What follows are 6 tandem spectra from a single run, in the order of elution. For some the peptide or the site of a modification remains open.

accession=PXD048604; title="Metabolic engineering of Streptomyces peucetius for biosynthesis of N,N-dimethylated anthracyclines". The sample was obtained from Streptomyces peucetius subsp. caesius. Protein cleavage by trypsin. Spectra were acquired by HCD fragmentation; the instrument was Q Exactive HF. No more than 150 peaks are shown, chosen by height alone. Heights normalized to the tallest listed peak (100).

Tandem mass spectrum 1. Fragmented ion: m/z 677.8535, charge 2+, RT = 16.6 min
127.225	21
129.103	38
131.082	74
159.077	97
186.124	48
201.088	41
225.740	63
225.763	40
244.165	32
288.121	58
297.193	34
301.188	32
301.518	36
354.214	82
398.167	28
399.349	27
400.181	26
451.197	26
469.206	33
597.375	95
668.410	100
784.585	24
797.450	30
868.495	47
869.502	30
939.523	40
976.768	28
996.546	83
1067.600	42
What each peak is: 668.410 y6, 159.077 b2, 597.375 y5, 996.546 y10, 354.214 int(PAK[+57.0215]), 131.082 a2, 288.121 b3, 868.495 y8, 1067.600 y11, 201.088 int(AE), 939.523 y9, 129.103 y1-18, 469.206 b6-18, 244.165 y2, 797.450 y7, 869.502 y8 13C, 398.167 b5-18
ID: SAEAGAAEAPAK[+57.0215]PK
Match probability: 65%

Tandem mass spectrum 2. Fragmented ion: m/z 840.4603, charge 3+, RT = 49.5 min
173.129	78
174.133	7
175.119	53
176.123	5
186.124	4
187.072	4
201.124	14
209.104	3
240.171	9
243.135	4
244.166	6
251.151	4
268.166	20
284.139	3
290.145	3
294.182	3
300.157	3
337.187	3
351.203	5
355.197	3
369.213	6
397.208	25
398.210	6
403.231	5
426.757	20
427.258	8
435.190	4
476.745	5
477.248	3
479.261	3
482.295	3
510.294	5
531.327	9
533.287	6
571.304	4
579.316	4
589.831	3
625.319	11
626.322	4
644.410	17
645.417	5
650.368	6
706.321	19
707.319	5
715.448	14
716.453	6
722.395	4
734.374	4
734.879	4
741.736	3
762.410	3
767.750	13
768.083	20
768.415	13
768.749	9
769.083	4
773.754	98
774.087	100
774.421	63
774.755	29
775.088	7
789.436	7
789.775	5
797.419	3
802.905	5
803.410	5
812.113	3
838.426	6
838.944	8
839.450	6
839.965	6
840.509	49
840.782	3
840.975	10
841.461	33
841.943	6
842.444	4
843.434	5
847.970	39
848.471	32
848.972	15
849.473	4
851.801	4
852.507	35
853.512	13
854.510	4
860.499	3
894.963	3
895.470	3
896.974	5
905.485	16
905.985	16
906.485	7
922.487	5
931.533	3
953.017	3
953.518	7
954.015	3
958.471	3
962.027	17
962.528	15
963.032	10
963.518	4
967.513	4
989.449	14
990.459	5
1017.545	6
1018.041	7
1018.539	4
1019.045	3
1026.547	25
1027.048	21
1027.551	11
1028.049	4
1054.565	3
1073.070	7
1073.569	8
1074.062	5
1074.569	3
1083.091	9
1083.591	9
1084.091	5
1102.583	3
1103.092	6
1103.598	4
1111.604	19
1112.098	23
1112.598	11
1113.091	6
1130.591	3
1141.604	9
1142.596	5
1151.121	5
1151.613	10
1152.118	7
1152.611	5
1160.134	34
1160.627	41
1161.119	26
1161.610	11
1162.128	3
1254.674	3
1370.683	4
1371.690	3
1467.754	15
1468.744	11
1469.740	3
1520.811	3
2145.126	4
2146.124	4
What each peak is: 774.087 y21(3+) 13C, 773.754 y21(3+), 173.129 a2, 774.421 y21(3+) 13C2, 175.119 y1, 1160.627 y21(2+) 13C, 847.970 y15(2+), 852.507 y7, 1160.134 y21(2+), 848.471 y15(2+) 13C, 774.755 y21(3+) 13C3, 397.208 int(PGLE), 1026.547 y18(2+), 1112.098 y20(2+) 13C, 1027.048 y18(2+) 13C, 268.166 int(LPG), 426.757 y7(2+), 1111.604 y20(2+), 962.027 y17(2+), 644.410 y5, 905.985 y16(2+) 13C, 905.485 y16(2+), 848.972 y15(2+) 13C2, 962.528 y17(2+) 13C, 201.124 b2, 715.448 y6, 853.512 y7 13C, 625.319 int(PGLEID), 1112.598 y20(2+) 13C2, 1027.551 y18(2+) 13C2, 1151.613 y21-17(2+), 963.032 y17(2+) 13C2, 1083.591 y19(2+) 13C, 1141.604 y10, 1083.091 y19(2+), 531.327 y4, 427.258 y7(2+) 13C, 906.485 y16(2+) 13C2, 1152.118 y21-17(2+) 13C, 174.133 a2 13C, 953.518 y17-17(2+), 1018.041 y18-18(2+) 13C, 1113.091 y20(2+) 13C3, 1017.545 y18-18(2+), 1103.092 y20-17(2+), 398.210 int(PGLE) 13C, 716.453 y6 13C, 403.231 y3, 176.123 y1 13C, 1151.121 y21-18(2+), 1152.611 y21-17(2+) 13C2, 645.417 y5 13C, 510.294 int(PGLEI), 1084.091 y19(2+) 13C2, 896.974 y16-17(2+), 1028.049 y18(2+) 13C3, 626.322 int(PGLEID) 13C, 1018.539 y18-18(2+) 13C2, 243.135 int(LE), 854.510 y7 13C2, 849.473 y15(2+) 13C3, 571.304 y10(2+), 1103.598 y20-17(2+) 13C, 579.316 b6-18, 337.187 b4-18, 209.104 int(HA), 355.197 b4, 1019.045 y18-18(2+) 13C3, 300.157 int(GLE), 1054.565 y9, 1254.674 y11, 953.017 y17-18(2+), 954.015 y17-17(2+) 13C, 290.145 y2
ID: SLPGLEIDGNR[+14.0157]VISSDHALKLDR
Match probability: 85%
Modified residues: methylation on R11; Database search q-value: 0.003

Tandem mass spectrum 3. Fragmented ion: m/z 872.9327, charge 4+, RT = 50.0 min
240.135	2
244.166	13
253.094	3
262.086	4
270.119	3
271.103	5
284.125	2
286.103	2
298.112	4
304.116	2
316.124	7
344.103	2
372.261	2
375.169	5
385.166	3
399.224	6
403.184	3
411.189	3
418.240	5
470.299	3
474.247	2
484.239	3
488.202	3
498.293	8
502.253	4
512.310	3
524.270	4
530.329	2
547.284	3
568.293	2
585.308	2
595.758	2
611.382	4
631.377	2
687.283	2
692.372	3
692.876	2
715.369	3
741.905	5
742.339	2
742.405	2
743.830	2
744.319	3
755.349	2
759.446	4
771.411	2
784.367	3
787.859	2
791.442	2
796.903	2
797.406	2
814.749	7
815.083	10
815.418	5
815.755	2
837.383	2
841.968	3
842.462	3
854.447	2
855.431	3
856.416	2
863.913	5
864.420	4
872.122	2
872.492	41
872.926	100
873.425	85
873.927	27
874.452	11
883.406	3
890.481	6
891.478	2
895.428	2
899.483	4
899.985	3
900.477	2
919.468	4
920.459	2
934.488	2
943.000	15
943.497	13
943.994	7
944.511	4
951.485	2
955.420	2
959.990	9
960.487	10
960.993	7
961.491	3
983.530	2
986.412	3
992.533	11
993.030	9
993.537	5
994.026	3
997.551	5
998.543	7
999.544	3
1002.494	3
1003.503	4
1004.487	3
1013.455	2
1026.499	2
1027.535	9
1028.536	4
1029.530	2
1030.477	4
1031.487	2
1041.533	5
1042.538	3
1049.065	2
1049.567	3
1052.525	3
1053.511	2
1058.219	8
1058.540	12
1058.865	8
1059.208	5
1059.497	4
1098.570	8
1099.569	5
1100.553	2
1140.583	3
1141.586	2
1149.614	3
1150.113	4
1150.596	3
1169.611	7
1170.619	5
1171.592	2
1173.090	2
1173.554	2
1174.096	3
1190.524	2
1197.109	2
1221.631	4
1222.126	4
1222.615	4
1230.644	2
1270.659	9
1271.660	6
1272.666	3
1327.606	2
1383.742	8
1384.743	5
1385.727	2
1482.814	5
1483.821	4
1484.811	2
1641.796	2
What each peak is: 943.000 y18(2+), 943.497 y18(2+) 13C, 244.166 y2, 992.533 y19(2+), 1027.535 y9, 1270.659 y12, 993.030 y19(2+) 13C, 1383.742 y13, 1098.570 y10, 943.994 y18(2+) 13C2, 1169.611 y11, 316.124 b4, 890.481 y8, 1271.660 y12 13C, 1482.814 y14, 1099.569 y10 13C, 1384.743 y13 13C, 993.537 y19(2+) 13C2, 741.905 y14(2+), 1170.619 y11 13C, 1028.536 y9 13C, 1030.477 b10, 298.112 b4-18, 899.483 y17(2+), 1483.821 y14 13C, 1150.113 y23(2+) 13C, 1149.614 y23(2+), 403.184 int(VSDT), 841.968 y16(2+), 692.372 y13(2+), 883.406 b9, 1049.567 y20(2+) 13C, 842.462 y16(2+) 13C, 899.985 y17(2+) 13C, 1272.666 y12 13C2, 744.319 b15-17(2+), 755.349 b8, 1013.455 b10-17, 791.442 y15(2+), 934.488 y18-17(2+), 585.308 y11(2+), 742.405 y14(2+) 13C, 743.830 b15-18(2+), 284.125 int(PAD), 1049.065 y20(2+), 837.383 b17-17(2+), 891.478 y8 13C, 372.261 y3, 983.530 y19-18(2+), 286.103 int(SDT-18), 631.377 y6, 1031.487 b10 13C, 304.116 int(SDT), 692.876 y13(2+) 13C, 595.758 b11(2+), 530.329 y5, 687.283 b14-18(2+)
ID: GSGNPADRQFC[+57.0215]GGSLVSDTVVLTAAHC[+57.0215]VTGTKPK picked at isotope +1
Match probability: 99%
Modified residues: carbamidomethylation on C11 and carbamidomethylation on C27; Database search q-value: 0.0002

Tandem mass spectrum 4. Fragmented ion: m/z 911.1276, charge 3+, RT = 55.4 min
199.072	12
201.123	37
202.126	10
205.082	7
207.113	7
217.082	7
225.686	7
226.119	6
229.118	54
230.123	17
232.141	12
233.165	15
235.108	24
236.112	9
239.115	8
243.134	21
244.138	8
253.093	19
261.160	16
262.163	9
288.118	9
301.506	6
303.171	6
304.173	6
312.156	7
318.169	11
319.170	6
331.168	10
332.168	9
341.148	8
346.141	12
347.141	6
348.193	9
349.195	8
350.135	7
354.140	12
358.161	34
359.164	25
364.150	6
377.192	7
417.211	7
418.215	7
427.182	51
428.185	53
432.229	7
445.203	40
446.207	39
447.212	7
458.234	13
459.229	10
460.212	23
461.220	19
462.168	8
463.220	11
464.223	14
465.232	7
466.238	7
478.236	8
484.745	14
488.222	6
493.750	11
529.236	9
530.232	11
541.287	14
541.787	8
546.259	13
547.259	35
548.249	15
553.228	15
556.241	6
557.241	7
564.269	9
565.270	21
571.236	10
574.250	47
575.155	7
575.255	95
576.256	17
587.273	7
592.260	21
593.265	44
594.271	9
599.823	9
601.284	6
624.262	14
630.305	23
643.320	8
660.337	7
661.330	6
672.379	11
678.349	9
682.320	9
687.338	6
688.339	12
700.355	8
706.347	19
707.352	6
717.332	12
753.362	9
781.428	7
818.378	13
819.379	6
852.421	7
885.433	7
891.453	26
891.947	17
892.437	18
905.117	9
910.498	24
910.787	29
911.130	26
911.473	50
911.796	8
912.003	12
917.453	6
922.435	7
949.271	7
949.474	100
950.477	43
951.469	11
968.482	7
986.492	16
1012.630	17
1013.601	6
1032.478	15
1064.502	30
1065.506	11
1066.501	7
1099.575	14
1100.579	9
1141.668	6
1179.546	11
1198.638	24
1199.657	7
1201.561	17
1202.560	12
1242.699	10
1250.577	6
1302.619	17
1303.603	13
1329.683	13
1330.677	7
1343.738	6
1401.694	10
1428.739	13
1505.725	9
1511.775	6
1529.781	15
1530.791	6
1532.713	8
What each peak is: 949.474 y9, 593.265 y5-18, 950.477 y9 13C, 358.161 int(DEL), 1064.502 y10, 910.787 precursor(3+), 891.453 b16(2+), 1198.638 b11, 891.947 b16(2+) 13C, 1302.619 y12, 1201.561 y11, 986.492 b9, 1529.781 b14, 484.745 b9-18(2+), 541.287 b10-18(2+), 1099.575 b10, 458.234 b4, 1329.683 b12, 1428.739 b13, 354.140 int(THD), 1202.560 y11 13C, 1065.506 y10 13C, 493.750 b9(2+), 1401.694 y13, 594.271 y5-18 13C, 599.823 b11(2+), 1100.579 b10 13C, 905.117 precursor-17(3+), 682.320 y6, 753.362 y7, 1532.713 y14, 541.787 b10-18(2+) 13C, 700.355 b6, 466.238 y9-18(2+), 587.273 b5, 852.421 y8, 1330.677 b12 13C, 350.135 int(YAD), 968.482 b9-18, 312.156 int(DPV), 1066.501 y10 13C2, 885.433 b8, 1530.791 b14 13C, 601.284 y11(2+), 1511.775 b14-18
ID: RSVDELGQTIVMVTHDPVAASYADR picked at isotope +1
Match probability: 99%
Modified residues: none; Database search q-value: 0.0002

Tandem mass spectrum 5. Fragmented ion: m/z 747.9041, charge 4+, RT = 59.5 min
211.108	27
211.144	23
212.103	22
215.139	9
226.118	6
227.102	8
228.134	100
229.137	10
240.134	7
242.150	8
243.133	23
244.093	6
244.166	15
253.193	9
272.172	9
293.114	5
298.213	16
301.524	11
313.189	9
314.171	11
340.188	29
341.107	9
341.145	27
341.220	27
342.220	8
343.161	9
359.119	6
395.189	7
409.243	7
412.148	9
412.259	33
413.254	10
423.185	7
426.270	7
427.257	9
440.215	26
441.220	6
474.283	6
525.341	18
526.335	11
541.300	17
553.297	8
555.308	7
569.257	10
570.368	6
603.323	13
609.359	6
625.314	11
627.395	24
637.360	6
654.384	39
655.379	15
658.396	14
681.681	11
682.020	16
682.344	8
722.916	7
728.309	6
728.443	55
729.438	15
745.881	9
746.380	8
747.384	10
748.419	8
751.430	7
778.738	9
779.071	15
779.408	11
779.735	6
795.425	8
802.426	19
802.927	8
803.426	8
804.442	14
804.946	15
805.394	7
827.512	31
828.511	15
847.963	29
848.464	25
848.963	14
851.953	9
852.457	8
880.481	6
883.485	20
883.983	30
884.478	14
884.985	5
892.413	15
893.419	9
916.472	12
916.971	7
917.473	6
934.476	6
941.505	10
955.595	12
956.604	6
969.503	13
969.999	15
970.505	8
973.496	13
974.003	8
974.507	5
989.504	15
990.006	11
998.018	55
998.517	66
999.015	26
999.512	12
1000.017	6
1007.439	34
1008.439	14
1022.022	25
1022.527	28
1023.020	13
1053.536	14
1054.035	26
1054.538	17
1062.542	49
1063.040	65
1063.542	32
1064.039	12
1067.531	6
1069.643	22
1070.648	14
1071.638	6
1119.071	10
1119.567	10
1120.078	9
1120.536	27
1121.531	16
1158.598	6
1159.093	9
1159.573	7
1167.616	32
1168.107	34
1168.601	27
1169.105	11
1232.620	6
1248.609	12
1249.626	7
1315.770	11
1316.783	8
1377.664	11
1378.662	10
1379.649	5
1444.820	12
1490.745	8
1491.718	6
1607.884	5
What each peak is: 228.134 b2, 998.517 y19(2+) 13C, 1063.040 y20(2+) 13C, 728.443 y7, 998.018 y19(2+), 1062.542 y20(2+), 654.384 b6, 412.259 b4, 1063.542 y20(2+) 13C2, 1167.616 y22(2+), 827.512 y8, 883.983 y16(2+) 13C, 847.963 y15(2+), 340.188 int(IEP), 211.108 b2-17, 341.220 b3, 1054.035 y20-17(2+), 999.015 y19(2+) 13C2, 848.464 y15(2+) 13C, 627.395 y6, 211.144 int(PI), 243.133 int(IE), 1069.643 y10, 883.485 y16(2+), 525.341 b5, 1054.538 y20-17(2+) 13C, 298.213 int(IAI), 989.504 y19-17(2+), 828.511 y8 13C, 244.166 y2, 779.071 y22(3+) 13C, 969.999 y18(2+) 13C, 804.946 y14(2+) 13C, 848.963 y15(2+) 13C2, 658.396 y12(2+), 804.442 y14(2+), 1053.536 y20-18(2+), 1070.648 y10 13C, 884.478 y16(2+) 13C2, 969.503 y18(2+), 1064.039 y20(2+) 13C3, 1444.820 y13, 999.512 y19(2+) 13C3, 955.595 y9, 1315.770 y12, 314.171 int(AIE), 990.006 y19-17(2+) 13C, 779.408 y22(3+) 13C2, 569.257 int(PIEGGD), 1119.567 y21(2+) 13C, 229.137 b2 13C, 1119.071 y21(2+), 1120.078 y21(2+) 13C2, 215.139 int(IE-28), 1159.093 y22-18(2+) 13C, 313.189 int(QIA), 427.257 int(IAIE), 778.738 y22(3+), 1316.783 y12 13C, 242.150 int(QI), 342.220 b3 13C, 970.505 y18(2+) 13C2, 227.102 int(EP), 722.916 y13(2+), 751.430 b7, 426.270 int(QIAI), 359.119 int(EGGD), 1158.598 y22-18(2+), 570.368 y5, 956.604 y9 13C, 637.360 b6-17, 244.093 int(EGG), 1607.884 y14, 293.114 int(YE), 884.985 y16(2+) 13C3
ID: VQIAIEPIEGGDASYEFVNKVTGGRIPK picked at isotope +1
Match probability: 99%
Modified residues: none; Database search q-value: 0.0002

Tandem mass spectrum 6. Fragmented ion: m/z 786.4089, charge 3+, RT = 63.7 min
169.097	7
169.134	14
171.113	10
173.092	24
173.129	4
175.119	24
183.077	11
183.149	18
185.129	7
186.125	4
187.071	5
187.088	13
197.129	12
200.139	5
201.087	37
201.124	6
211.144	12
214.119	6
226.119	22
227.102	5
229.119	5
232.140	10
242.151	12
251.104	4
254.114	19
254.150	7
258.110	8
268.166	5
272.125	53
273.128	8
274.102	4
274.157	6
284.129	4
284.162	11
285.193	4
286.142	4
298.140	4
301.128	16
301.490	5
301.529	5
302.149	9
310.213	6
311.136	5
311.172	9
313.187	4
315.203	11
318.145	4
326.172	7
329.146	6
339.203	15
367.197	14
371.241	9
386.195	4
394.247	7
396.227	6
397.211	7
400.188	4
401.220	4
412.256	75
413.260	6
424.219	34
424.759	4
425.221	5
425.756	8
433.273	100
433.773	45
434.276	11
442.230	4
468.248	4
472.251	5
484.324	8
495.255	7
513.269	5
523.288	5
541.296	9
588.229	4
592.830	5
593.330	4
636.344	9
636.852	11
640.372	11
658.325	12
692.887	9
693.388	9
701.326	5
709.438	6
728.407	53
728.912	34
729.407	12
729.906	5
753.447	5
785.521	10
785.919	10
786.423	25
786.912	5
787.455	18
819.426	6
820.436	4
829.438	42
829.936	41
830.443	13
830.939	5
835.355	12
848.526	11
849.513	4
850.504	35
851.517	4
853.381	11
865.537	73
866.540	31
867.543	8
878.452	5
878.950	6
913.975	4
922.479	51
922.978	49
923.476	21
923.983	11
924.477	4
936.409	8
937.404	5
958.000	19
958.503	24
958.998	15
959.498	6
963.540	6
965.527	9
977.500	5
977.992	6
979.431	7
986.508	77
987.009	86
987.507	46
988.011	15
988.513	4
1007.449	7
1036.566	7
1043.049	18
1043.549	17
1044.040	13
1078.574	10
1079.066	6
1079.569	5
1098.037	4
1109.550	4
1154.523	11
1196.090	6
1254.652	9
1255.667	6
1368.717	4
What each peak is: 433.273 y8(2+), 987.009 y19(2+) 13C, 986.508 y19(2+), 865.537 y8, 728.407 y14(2+), 272.125 b3, 922.479 y17(2+), 922.978 y17(2+) 13C, 987.507 y19(2+) 13C2, 433.773 y8(2+) 13C, 829.438 y16(2+), 829.936 y16(2+) 13C, 201.087 b2, 424.219 b5-18, 728.912 y14(2+) 13C, 866.540 y8 13C, 173.092 a2, 175.119 y1, 958.503 y18(2+) 13C, 226.119 int(GPA), 923.476 y17(2+) 13C2, 958.000 y18(2+), 254.114 b3-18, 183.149 int(LP-28), 1043.049 y20(2+), 1043.549 y20(2+) 13C, 988.011 y19(2+) 13C3, 958.998 y18(2+) 13C2, 367.197 b4-18, 169.134 int(PV-28), 830.443 y16(2+) 13C2, 211.144 int(LP), 242.151 int(ALG), 197.129 int(PV), 183.077 b2-18, 923.983 y17(2+) 13C3, 434.276 y8(2+) 13C2, 171.113 int(LG), 1078.574 y21(2+), 371.241 y3, 692.887 y13(2+), 636.344 y12(2+), 1254.652 y12-17, 693.388 y13(2+) 13C, 273.128 b3 13C, 867.543 y8 13C2, 484.324 y4, 495.255 b6-18, 169.097 int(PA), 185.129 int(AL), 959.498 y18(2+) 13C3, 963.540 y9-17, 201.124 int(LS), 310.213 int(LPV), 830.939 y16(2+) 13C3, 425.221 b5-18 13C, 977.500 y19-18(2+), 592.830 y11(2+), 187.071 int(DA), 513.269 b6, 442.230 b5, 424.759 y8-17(2+), 313.187 int(AALG), 186.125 y3(2+), 593.330 y11(2+) 13C, 274.102 int(SDA), 173.129 int(LS-28)
ID: EAALGAWSDALSGFDGPARLPVR picked at isotope +1
Match probability: 99%
Modified residues: none; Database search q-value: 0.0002